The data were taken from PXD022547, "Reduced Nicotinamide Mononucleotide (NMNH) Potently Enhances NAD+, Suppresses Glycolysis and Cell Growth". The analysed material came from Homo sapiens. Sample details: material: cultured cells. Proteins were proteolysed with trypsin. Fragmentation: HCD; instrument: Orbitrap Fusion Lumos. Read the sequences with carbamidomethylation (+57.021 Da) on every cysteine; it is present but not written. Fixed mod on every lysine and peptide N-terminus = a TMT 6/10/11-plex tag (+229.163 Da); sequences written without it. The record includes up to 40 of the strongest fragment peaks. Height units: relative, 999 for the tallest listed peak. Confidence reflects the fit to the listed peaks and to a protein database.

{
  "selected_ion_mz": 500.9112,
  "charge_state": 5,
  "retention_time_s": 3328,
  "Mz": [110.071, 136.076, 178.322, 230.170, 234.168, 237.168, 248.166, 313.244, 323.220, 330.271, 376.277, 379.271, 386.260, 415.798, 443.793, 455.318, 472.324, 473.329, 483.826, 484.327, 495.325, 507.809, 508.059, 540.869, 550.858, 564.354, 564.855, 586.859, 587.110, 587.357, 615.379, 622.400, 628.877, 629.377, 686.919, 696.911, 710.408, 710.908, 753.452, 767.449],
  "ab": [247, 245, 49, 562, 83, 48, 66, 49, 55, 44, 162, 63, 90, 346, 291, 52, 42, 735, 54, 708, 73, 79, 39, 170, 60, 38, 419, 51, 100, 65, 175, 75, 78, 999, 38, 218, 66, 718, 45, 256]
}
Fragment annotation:
y1 376.28
y2 473.33
y2 2+ 237.17
y3 2+ 415.80
y4 2+ 484.33
y4 3+ 323.22
y5 2+ 540.87
y6 2+ 622.40
y7 2+ 686.92
b3 2+ 379.27
b4 2+ 443.79
b6 2+ 564.86
b7 2+ 629.38
b8 2+ 710.91
b9 2+ 767.45
y2-H2O 455.32
internal HK 495.33
imm H 110.07
imm Y 136.08
tag ion 230.17
Leading candidate: LGKEIEEYIHKPK (prob. 99%)
Modifications: only the fixed ones
Molecular formula: C105[13C]16H198N22[15N]4O29
Precursor mass error: -1.6 ppm
Intensity explained: 81%
Bonds covered: 9 of 12
From protein: Exosome RNA helicase MTR4 (MTREX, P42285)
Neutral mass: 2499.520 Da